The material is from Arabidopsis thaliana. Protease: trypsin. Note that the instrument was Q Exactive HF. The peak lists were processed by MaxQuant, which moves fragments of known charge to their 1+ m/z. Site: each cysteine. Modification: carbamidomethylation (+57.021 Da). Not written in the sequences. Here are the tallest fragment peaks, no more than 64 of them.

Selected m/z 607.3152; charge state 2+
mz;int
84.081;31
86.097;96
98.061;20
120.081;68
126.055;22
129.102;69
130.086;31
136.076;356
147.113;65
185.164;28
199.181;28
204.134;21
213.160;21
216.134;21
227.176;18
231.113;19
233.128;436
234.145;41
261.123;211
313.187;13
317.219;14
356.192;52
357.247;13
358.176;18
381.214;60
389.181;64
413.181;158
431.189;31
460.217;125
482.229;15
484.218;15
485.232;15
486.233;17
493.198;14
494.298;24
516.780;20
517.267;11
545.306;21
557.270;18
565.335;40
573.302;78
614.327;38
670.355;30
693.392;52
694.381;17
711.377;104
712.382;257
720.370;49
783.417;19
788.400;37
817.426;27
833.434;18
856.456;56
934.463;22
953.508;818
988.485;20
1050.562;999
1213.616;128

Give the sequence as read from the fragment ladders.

Charge 2+ and m/z 607.3152 put the neutral mass of the precursor at 1212.616 Da.

y ions read from the C-terminal end; the starting point is water plus a proton (19.018):
y1 147.113: +128.095 = K
y2 234.145: +87.032 = S
y3 381.214: +147.069 = F
y4 494.298: +113.084 = L/I
y5 565.335: +71.037 = A
y6 693.392: +128.057 = Q
y7 856.456: +163.064 = Y
y8 953.508: +97.052 = P
y9 1050.562: +97.054 = P
From the final y ion to the whole peptide (MH+): 163.06 = Y

b fragments, read from the N-terminus, starting with one proton (1.007):
b2 261.123: +260.116 = a gap that may be L/I + M(+15.99), or P + Y (this step gives no order)
b3 358.176: +97.053 = P

The peptide matched here is YPPYQAIFSK; its mass is calculated as 1212.618 Da. The masses do not tell L from I, so that choice is not read from the ladders.

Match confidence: confident
Assignments:
immonium K-NH3 84.081
immonium L/I 86.097
immonium F 120.081
y(1)-H2O 129.102
y(1)-NH3 130.086
immonium Y 136.076
y(1) 147.113
y(2)-H2O 216.134
a(2) 233.128
y(2) 234.145
b(2) 261.123
internal-QAI 313.187
b(3) 358.176
y(3) 381.214
internal-PYQ 389.181
internal-PYQA 460.217
internal-PPYQ 486.233
y(4) 494.298
y(9)-H2O++ 516.780
y(9)-NH3++ 517.267
internal-PPYQA 557.270
y(5) 565.335
internal-PYQAI 573.302
internal-PPYQAI 670.355
y(6) 693.392
internal-PYQAIF 720.370
y(7) 856.456
y(8) 953.508
y(9) 1050.562